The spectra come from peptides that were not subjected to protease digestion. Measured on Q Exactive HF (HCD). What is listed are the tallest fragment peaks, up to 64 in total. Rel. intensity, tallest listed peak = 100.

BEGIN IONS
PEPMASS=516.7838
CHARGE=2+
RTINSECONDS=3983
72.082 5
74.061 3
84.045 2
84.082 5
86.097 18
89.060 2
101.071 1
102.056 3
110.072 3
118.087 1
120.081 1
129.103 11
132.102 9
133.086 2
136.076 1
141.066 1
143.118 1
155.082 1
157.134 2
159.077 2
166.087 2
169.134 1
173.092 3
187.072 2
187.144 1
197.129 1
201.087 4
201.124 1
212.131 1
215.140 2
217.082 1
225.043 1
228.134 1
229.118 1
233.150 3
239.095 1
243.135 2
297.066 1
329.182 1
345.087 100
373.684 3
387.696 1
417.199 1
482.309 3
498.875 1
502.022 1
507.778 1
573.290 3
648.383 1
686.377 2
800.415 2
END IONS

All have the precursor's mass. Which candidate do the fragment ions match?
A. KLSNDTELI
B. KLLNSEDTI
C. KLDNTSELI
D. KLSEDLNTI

The answer is D, KLSEDLNTI.

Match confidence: confident
Peak annotations:
immonium T: 74.061
immonium E-H2O: 84.045
immonium K-NH3: 84.082
immonium L/I: 86.097
immonium E: 102.056
y1: 132.102
y2-H2O: 215.140
y2: 233.150
y3-H2O: 329.182
p-H2O^2+: 507.778
b5: 573.290
b6: 686.377
b7: 800.415